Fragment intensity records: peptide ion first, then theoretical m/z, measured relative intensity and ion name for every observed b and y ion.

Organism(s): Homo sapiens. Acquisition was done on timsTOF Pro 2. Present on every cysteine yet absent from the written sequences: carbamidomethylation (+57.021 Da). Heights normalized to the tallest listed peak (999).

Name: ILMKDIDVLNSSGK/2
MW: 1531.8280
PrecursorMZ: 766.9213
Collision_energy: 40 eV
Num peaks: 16
378.198 913 y4
492.241 856 y5
601.338 105 b5
605.325 742 y6
704.394 666 y7
714.422 476 b6
819.421 447 y8
829.449 447 b7
928.517 209 b8
932.505 238 y9
1041.601 428 b9
1047.532 999 y10
1155.644 190 b10
1175.627 542 y11
1306.667 457 y12
1386.730 552 b13

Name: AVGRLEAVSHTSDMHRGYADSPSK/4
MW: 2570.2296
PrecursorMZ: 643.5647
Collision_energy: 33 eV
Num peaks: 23
418.230 245 y4
442.253 371 b9^2
510.783 334 b10^2
533.257 143 y5
561.307 355 b11^2
604.294 196 y6
624.793 489 y11^2
626.362 204 b6
662.336 404 b13^2
682.307 465 y12^2
697.399 408 b7
725.823 665 y13^2
767.357 330 y7
776.346 999 y14^2
796.386 314 b15^2
796.468 179 b8
824.378 285 y8
844.876 347 y15^2
883.500 151 b9
888.392 603 y16^2
937.926 408 y17^2
973.445 212 y18^2
1121.027 330 b21^2

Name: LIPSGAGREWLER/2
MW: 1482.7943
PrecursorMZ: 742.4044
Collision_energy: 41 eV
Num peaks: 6
539.319 823 b6
603.325 904 y4
732.367 432 y5
945.490 851 y7
1257.633 999 y11
1309.690 756 b12